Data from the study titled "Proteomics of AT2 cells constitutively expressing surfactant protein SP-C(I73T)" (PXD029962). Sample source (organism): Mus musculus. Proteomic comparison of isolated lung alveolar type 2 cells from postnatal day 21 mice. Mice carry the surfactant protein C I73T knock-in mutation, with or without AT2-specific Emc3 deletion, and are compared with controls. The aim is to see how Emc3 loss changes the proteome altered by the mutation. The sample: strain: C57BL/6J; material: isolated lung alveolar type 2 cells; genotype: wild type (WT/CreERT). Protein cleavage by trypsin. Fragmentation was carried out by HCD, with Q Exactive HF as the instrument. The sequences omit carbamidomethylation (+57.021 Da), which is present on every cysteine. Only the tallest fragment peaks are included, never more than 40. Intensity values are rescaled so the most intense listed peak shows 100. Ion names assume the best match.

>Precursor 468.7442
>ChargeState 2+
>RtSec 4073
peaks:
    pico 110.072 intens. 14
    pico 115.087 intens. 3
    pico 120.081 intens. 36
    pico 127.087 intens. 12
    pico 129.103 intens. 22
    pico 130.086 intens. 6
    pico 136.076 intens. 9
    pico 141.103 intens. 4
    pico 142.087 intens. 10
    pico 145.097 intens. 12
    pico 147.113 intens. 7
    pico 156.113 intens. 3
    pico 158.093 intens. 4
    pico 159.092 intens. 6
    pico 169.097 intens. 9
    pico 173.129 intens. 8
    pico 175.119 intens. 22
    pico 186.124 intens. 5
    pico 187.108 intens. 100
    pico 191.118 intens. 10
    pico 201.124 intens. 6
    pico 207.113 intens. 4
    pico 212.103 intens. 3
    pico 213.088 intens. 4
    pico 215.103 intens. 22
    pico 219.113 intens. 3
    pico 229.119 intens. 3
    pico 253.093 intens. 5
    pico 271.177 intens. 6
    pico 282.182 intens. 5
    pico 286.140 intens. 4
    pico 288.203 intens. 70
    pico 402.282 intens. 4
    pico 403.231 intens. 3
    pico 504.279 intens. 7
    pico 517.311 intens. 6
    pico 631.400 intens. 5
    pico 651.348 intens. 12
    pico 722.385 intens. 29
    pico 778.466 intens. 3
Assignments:
y1 +R 175.119
y2 +L 288.203
y3 +D 403.231
y4 +T 504.279
y5 +F 651.348
y6 +A 722.385
b2 +DV 215.103
b3 +A 286.140
y1-NH3 158.093
y2-NH3 271.177
a2 187.108
AF-CO internal 191.118
DL-CO internal 201.124
AF internal 219.113
DL internal 229.119
immonium F 120.081
Best match: DVAFTDLR
Certainty: 99%
PTMs: none; Formula: C41H65N11O14; Species: Mus musculus; Residues the ladder does not order: D1-V2